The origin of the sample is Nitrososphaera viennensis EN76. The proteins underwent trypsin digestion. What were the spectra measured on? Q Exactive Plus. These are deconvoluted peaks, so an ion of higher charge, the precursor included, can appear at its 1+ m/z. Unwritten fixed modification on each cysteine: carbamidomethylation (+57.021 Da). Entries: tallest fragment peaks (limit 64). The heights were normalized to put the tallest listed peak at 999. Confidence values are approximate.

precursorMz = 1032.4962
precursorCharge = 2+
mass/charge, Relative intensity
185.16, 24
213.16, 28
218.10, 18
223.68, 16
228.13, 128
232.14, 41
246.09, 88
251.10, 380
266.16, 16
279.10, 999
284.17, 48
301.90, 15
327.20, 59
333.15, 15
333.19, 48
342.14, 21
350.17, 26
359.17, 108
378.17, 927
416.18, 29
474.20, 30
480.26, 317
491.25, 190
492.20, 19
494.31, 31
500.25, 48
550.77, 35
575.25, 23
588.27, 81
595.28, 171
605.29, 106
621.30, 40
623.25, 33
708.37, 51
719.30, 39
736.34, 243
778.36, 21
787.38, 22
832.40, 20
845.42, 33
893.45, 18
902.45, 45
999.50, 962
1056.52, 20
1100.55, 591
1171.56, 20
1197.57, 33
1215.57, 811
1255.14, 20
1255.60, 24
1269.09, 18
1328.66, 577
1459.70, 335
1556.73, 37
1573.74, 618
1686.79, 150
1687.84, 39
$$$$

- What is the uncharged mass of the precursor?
  With 1.00728 as the proton mass, (m/z − 1.00728) × 2 = 2062.978 Da.

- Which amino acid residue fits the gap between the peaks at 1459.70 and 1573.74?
  The gap amounts to 114.04; the matching residue is asparagine (N) at residue mass 114.04.

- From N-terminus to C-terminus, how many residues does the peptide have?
  The peptide has 18 residues.

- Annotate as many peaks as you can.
  232.14 -> y2 | 333.19 -> y3 | 480.26 -> y4 | 595.28 -> y5 | 708.37 -> y6 | 845.42 -> y7 | 902.45 -> y8 | 999.50 -> y9 | 500.25 -> y9++ | 1100.55 -> y10 | 550.77 -> y10++ | 1215.57 -> y11 | 1328.66 -> y12 | 1459.70 -> y13 | 1573.74 -> y14 | 787.38 -> y14++ | 893.45 -> y16++ | 279.10 -> b2 | 378.17 -> b3 | 491.25 -> b4 | 605.29 -> b5 | 736.34 -> b6 | 1197.57 -> y11-H2O | 1556.73 -> y14-NH3 | 778.36 -> y14-H2O++ | 588.27 -> b5-NH3 | 719.30 -> b6-NH3 | 832.40 -> b7-NH3 | 251.10 -> a2 | 350.17 -> a3 | 185.16 -> internal VI-CO | 213.16 -> internal VI | 218.10 -> internal NM-CO | 228.13 -> internal IN | 246.09 -> internal NM | 327.20 -> internal VIN | 359.17 -> internal INM | 474.20 -> internal NMID

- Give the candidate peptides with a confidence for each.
  DYVINMIDTPGHIDFTGR
Match confidence: firm

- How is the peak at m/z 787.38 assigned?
  At m/z 787.38 the ion is y14++, which denotes the last 14 residues (NMIDTPGHIDFTGR), charge 2+.

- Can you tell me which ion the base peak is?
  Ion: b2. m/z: 279.10. Corresponds to the first 2 residues (DY), charge 1+.